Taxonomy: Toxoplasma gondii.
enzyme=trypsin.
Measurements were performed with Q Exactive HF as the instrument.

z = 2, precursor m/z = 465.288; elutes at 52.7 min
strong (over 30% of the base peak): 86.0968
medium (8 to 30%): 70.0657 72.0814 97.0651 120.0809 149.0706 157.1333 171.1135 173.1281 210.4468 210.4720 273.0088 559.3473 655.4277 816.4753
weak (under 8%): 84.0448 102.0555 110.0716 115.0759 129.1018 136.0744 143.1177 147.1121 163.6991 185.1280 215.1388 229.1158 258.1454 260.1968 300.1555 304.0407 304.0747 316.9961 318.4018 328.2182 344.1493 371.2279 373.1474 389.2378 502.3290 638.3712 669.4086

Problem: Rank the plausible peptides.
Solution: LGSLGIELK
Assignment confidence: 99%

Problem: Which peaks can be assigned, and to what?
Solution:
86.10	imm(L/I)
559.35	y5
816.48	y8
171.11	b2
102.06	imm(E)
147.11	y1
260.20	y2
143.12	a2
129.10	y1-H2O
389.24	y3
258.15	b3
84.04	imm(E-H2O)
502.33	y4
300.16	internal-GIE
371.23	b4